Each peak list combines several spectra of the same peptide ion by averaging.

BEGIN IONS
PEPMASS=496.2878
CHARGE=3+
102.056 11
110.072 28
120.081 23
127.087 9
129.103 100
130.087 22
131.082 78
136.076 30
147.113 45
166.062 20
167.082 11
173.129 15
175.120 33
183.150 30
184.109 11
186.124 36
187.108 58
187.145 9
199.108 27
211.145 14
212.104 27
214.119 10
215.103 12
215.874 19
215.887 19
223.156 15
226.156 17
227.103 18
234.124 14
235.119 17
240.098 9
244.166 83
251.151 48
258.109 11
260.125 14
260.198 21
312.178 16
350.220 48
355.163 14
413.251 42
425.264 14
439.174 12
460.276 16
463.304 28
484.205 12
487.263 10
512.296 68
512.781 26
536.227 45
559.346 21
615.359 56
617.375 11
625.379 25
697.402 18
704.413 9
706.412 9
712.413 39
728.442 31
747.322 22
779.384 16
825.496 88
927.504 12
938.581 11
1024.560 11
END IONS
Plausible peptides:
#1 LHVLPGSASLSLHR	confident, 99%
Formula: C66H111N21O18
Calculated mass: 1485.8416 Da
Cleavages seen: 12 of 13
Source protein: Universal stress protein UP12 (uspG, P39177)
Order not shown by the fragments: L1-H2
Fragment matches:
110.072 Imm-H
175.120 y1
223.156 a2
251.151 b2
312.178 y2
350.220 b3
425.264 y3
463.304 b4
512.296 y4
512.781 y10++
617.375 b6
625.379 y5
704.413 b7
712.413 y6
927.504 y9
1024.560 y10

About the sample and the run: The sample was prepared from Escherichia coli. Which fragmentation method? HCD.